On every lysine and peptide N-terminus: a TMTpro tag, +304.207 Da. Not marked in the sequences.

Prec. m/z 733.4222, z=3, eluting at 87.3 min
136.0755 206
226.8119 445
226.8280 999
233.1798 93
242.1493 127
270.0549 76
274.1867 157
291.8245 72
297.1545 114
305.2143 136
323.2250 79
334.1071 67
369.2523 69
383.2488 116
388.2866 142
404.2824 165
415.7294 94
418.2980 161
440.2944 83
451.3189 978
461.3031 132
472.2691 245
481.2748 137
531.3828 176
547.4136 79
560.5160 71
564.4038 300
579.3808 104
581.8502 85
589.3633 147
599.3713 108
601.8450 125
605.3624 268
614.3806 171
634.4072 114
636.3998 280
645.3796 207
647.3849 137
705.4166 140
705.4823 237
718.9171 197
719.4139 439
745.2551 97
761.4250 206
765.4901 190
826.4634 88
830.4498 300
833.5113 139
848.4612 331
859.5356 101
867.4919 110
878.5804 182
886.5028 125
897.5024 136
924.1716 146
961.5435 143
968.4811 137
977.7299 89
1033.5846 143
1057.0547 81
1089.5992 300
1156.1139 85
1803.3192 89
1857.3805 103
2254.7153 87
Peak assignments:
y1 451.3189
y2 564.4038
y4 826.4634
y5 897.5024
y10^2 719.4139
b1 404.2824
b2 461.3031
b3 647.3849
b5 761.4250
b6 848.4612
b7 961.5435
b8 1089.5992
b6-18 830.4498
int. ADM(ox) 334.1071
whole tag 305.2143
Sequence: VGWGGSLQLVADM(ox)IK
Certainty: almost certain
Molecular formula: C87[13C]14H166N20[15N]4O27S; Calculated monoisotopic mass: 2197.2426 Da; Bonds covered: 11 of 14; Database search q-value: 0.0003; Precursor neutral mass: 2197.245 Da; Order taken from the database: L9-V10, D12-M13

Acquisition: The peptides come from proteins digested with trypsin. MS instrument: Orbitrap Fusion Lumos.